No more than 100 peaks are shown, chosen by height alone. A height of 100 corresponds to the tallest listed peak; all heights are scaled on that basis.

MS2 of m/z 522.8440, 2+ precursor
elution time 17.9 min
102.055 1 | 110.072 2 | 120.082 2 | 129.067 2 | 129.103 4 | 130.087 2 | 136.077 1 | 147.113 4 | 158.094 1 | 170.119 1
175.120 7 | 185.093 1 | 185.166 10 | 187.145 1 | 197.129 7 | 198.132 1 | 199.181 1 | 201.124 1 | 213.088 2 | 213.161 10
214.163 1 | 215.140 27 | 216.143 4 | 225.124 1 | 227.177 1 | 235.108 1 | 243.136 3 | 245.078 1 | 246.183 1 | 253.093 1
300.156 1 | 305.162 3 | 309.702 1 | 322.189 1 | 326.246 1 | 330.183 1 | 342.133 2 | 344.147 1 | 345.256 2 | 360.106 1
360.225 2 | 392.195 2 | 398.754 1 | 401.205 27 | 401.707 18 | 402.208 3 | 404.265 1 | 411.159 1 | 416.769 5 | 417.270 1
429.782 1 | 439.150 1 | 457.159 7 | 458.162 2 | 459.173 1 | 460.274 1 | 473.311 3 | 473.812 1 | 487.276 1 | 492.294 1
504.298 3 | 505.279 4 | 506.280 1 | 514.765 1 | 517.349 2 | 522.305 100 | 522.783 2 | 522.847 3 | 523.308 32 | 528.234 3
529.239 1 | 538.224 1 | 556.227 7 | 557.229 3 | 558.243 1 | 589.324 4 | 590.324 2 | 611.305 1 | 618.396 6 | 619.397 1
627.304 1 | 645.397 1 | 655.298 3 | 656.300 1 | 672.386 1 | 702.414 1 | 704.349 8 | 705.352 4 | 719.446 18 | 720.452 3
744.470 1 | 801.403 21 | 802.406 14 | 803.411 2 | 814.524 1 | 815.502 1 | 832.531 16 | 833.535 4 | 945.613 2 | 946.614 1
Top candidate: VLITTLTKR (99%)
Mods: none
Elemental formula: C47H89N13O13
Precursor mass error: +3.0 ppm
Intensity explained: 21%
Bonds covered: 7 of 8
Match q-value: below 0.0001
Fragment ions: 175.12 y(1), 404.27 y(3), 517.35 y(4), 618.40 y(5), 309.70 y(5)(2+), 719.45 y(6), 360.23 y(6)(2+), 832.53 y(7), 416.77 y(7)(2+), 945.61 y(8), 473.31 y(8)(2+), 213.16 b(2), 326.25 b(3), 158.09 y(1)-NH3, 702.41 y(6)-NH3, 814.52 y(7)-H2O, 815.50 y(7)-NH3, 185.17 a(2), 522.85 precursor(2+), 214.16 b(2) isotope, 417.27 y(7)(2+) isotope, 473.81 y(8)(2+) isotope, 619.40 y(5) isotope, 720.45 y(6) isotope, 833.54 y(7) isotope, 946.61 y(8) isotope

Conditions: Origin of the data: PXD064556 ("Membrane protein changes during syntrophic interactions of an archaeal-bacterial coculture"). The study's record names Nitratidesulfovibrio vulgaris str. Hildenborough and Methanococcus maripaludis S2. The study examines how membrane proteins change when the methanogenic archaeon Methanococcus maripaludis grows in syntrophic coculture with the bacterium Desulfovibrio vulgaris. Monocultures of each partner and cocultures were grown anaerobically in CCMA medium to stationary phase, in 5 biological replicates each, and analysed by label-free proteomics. Sample details: material: whole cells; medium: CCMA medium, anaerobic, 37 °C; time: stationary phase. Proteins were proteolysed with trypsin. Instrument used: Orbitrap Exploris 480. Fragmentation used: HCD.